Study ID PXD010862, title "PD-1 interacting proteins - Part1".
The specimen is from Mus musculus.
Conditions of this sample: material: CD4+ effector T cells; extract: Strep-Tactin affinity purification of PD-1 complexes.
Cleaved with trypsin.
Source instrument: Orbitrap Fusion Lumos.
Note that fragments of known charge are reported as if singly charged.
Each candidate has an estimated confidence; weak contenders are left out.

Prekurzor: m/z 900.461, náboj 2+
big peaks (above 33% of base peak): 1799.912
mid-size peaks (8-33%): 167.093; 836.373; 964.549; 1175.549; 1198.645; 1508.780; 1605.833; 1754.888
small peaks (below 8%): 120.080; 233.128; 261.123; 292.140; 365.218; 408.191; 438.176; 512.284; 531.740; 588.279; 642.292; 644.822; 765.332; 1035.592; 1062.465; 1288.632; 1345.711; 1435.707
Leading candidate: H[+57.0215]PYFYAPELLFFAK
Reliability: 85%
Runners-up: [+57.0215]-HPYFYAPELLFFAK [5%]
Localization is not certain.
Mods: carbamidomethylation on H1
Protein: Albumin (ALB, P02768)
Position in protein: 170-183
Neutral mass: 1798.907 Da
Order taken from the database: P7-E8, F12-K14
Marked peaks for the leading candidate: 365.22: y3 +FAK | 512.28: y4 +F | 964.55: y8 | 1035.59: y9 +A | 1198.65: y10 +Y | 1345.71: y11 +F | 1508.78: y12 +Y | 1605.83: y13 +P | 292.14: b2 +H[+57.0215]P | 765.33: b5 +YFY | 836.37: b6 +A | 1062.47: b8 +PE | 531.74: b8^2+ | 1175.55: b9 +L | 588.28: b9^2+ | 1288.63: b10 +L | 644.82: b10^2+ | 1435.71: b11 +F | 167.09: a1 | 1799.91: precursor | 233.13: internal PY-CO | 261.12: internal PY | 408.19: internal PYF | 642.29: internal PYFYA | 120.08: imm(F)